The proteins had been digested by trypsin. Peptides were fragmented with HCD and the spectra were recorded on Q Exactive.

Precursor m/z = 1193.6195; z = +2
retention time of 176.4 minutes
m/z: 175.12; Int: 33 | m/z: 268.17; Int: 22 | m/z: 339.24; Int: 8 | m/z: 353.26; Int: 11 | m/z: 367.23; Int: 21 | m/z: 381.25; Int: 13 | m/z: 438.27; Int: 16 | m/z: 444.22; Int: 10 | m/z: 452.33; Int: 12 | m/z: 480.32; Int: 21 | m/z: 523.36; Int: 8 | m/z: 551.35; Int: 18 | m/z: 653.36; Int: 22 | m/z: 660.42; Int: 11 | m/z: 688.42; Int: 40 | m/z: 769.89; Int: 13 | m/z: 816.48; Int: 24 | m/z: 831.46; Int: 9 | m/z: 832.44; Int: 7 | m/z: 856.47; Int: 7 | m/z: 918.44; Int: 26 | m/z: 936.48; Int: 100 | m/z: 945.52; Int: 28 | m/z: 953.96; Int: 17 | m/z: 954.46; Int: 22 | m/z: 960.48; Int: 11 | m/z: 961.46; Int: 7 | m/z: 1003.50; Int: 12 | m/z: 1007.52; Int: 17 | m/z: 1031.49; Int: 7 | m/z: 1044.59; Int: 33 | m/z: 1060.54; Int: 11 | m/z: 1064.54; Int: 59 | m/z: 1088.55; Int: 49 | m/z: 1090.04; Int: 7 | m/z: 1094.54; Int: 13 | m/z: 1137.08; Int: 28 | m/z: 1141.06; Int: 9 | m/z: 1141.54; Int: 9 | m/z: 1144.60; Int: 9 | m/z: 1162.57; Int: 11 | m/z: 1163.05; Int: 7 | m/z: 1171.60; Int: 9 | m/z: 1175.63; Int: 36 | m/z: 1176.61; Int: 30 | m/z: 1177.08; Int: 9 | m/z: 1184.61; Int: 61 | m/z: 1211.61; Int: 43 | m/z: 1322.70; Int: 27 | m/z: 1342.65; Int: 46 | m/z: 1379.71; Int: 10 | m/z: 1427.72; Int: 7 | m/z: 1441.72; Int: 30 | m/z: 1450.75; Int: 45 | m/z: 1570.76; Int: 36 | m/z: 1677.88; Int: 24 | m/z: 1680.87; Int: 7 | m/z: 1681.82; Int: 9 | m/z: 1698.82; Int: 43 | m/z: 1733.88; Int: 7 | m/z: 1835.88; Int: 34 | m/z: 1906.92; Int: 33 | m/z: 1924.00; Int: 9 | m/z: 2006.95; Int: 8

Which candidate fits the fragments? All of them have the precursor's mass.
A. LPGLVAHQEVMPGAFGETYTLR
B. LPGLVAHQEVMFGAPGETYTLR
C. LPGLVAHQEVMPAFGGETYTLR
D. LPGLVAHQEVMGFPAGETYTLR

B (LPGLVAHQEVMFGAPGETYTLR).

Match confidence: firm, 99%
Peak assignments: 175.12 y1 | 653.36 y5 | 936.48 y8 | 1007.52 y9 | 1064.54 y10 | 1211.61 y11 | 1342.65 y12 | 1441.72 y13 | 1570.76 y14 | 1698.82 y15 | 1835.88 y16 | 918.44 y16++ | 1906.92 y17 | 953.96 y17++ | 1003.50 y18++ | 1088.55 y20++ | 1137.08 y21++ | 268.17 b3 | 381.25 b4 | 480.32 b5 | 551.35 b6 | 688.42 b7 | 816.48 b8 | 945.52 b9 | 1044.59 b10 | 1175.63 b11 | 1322.70 b12 | 1379.71 b13 | 1450.75 b14 | 1733.88 b17 | 353.26 a4 | 452.33 a5 | 523.36 a6 | 660.42 a7 | 1184.61 p-H2O++ | 367.23 internal PGLV | 438.27 internal PGLVA | 954.46 y17++ isotope